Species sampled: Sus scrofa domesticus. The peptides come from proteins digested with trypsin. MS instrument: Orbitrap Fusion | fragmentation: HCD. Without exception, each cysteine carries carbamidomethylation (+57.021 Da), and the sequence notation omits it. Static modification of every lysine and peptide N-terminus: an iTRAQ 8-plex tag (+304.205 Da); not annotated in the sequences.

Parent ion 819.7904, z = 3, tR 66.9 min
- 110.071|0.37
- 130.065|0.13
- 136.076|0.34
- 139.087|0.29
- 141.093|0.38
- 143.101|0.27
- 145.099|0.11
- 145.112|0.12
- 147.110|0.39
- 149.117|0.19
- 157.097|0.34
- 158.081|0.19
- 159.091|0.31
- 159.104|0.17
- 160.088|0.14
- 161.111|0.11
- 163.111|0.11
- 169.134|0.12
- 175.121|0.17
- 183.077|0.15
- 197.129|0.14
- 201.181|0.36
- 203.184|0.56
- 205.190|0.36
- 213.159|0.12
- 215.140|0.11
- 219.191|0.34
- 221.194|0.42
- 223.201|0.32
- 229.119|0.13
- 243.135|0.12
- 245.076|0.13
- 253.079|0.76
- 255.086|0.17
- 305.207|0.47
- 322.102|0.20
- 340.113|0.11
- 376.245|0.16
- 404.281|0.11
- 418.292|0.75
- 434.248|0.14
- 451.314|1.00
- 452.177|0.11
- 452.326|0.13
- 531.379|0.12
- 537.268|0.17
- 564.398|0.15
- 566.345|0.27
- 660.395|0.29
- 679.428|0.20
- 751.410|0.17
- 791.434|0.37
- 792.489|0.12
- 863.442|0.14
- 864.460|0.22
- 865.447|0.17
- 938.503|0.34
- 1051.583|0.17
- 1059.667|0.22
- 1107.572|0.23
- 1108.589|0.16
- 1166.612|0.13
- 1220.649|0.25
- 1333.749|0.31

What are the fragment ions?
y1 (451.314); b1 (418.292); b5 (791.434); b6 (938.503); b4 (660.395); y2 (566.345); y3 (679.428); b7 (1051.583); y10-H2O^2 (751.410); b8 (1166.612)

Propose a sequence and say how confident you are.
LGNAMFIDEQLELLDK, very high, 99%